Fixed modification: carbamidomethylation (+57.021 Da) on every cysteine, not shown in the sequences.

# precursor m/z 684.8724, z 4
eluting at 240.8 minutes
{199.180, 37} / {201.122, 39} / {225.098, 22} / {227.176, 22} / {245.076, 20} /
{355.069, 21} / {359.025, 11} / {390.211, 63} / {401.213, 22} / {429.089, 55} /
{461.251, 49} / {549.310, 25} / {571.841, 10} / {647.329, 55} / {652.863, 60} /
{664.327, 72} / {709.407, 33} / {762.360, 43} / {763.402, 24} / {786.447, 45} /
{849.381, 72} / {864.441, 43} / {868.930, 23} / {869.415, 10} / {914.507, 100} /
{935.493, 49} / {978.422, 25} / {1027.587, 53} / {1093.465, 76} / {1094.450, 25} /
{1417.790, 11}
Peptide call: SHLGTDEKPLLIIPGMVATVDIMTGK
Confidence: high, 90%
Other contenders: nothing close
Calculated mass: 2735.4602 Da | Matched intensity: 32% | Species: Pseudomonas putida | Measured neutral mass: 2735.460 Da
Ion assignments:
m/z 225.10: b(2)
m/z 549.31: y(5)
m/z 652.86: b(12)++
m/z 664.33: y(6)
m/z 709.41: b(13)++
m/z 763.40: y(7)
m/z 786.45: b(15)++
m/z 864.44: y(8)
m/z 935.49: y(9)
m/z 1417.79: b(13)

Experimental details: Source organism: Pseudomonas putida KT2440. Sample details: strain: PaW85 (KT2440 isogenic); material: whole cells; genotype: rluA deletion; medium: M9 glucose + casamino acids; time: mid-log phase. Protein cleavage by trypsin. Mass spectrometer: LTQ Orbitrap XL.